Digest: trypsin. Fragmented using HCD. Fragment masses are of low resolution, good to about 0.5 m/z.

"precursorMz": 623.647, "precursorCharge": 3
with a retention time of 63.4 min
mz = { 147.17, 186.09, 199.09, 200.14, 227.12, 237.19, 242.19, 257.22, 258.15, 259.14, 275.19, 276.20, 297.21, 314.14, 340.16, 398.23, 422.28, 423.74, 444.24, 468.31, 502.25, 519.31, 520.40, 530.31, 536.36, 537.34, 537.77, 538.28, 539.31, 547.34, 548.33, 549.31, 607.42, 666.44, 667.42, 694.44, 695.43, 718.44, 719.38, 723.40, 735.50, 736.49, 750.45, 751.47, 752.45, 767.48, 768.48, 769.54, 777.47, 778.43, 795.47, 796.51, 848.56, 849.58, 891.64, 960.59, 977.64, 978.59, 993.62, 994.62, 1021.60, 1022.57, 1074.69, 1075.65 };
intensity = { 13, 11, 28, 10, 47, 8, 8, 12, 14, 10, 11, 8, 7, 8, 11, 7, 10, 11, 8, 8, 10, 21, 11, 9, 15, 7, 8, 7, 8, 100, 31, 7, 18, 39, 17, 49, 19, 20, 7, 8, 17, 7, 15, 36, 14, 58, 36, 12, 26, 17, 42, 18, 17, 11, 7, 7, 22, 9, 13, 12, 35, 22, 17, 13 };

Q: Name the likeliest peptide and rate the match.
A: RFGGEFTPELQANFQK
P(correct): 99%
Close rivals: none

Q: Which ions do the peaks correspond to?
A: 547.34 b5, 767.48 a7, 694.44 b6, 795.47 b7, 666.44 a6, 1021.60 b9, 548.33 b5+i, 777.47 b7-H2O, 977.64 y8, 1022.57 b9+i, 519.31 y4-NH3 or a5, 718.44 y6-NH3, 695.43 b6+i, 607.42 y5, 796.51 b7+i, 848.56 y7, 735.50 y6, 1074.69 y9, 536.36 y4, 147.17 y1, 1075.65 y9+i, 257.22 y2-H2O, 849.58 y7+i, 275.19 y2, 422.28 y3, 978.59 y8+i, 530.31 b5-NH3, 537.77 y9^2, 960.59 y8-NH3, 398.23 b7^2, 736.49 y6+i, 719.38 y6-NH3+i

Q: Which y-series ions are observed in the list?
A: y1, y2, y3, y4, y5, y6, y7, y8 and y9.

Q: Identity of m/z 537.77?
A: The peak at m/z 537.77 comes from y9^2, that is, the last 9 residues (PELQANFQK), charge 2+.